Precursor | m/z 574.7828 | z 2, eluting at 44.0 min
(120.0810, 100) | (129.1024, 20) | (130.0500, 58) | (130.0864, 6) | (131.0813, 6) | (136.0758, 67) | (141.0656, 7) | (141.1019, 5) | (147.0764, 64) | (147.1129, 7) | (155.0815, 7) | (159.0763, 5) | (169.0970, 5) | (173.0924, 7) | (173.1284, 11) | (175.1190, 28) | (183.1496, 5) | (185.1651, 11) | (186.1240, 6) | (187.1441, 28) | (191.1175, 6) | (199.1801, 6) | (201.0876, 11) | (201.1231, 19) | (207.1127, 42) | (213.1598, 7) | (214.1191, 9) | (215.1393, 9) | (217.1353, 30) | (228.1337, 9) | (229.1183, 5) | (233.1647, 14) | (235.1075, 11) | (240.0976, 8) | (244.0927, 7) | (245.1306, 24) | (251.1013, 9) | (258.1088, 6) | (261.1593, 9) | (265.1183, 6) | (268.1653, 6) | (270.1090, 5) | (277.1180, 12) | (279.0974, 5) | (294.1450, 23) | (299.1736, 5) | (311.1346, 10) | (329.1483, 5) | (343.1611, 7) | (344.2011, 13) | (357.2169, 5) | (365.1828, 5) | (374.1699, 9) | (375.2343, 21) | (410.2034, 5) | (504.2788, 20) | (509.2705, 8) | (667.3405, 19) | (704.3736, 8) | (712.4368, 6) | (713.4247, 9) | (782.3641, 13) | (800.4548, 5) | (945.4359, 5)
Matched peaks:
- y1 +Q, 147.0764
- y2 +F, 294.1450
- y3 +A, 365.1828
- b2 +EA, 201.0876
- y1-NH3, 130.0500
- y2-NH3, 277.1180
- b4-H2O, 410.2034
- b5-H2O, 509.2705
- a2, 173.0924
- int AIN, 299.1736
- int EQA-H2O, 311.1346
- int EQA, 329.1483
- int NVE, 343.1611
- imm(F), 120.0810
Likeliest peptide: EAINVEQAFQ [45%]; something unlisted [55%]

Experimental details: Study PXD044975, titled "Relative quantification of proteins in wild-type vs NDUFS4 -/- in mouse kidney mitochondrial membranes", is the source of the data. Origin (species): Mus musculus. Kidney mitochondrial membranes (20 µg) digested with trypsin in 0.5% deoxycholate for 48 h; deoxycholate removed by ethyl acetate extraction; nano C18 reverse-phase LC, 84 min gradient; Q Exactive Plus, HCD top-10 DDA, label-free. Sample conditions: material: kidney mitochondrial membranes; genotype: Ndufs4 knockout (-/-); health: Leigh syndrome model; time: age 4-5 weeks. The digestion used trypsin. Dissociation method: HCD.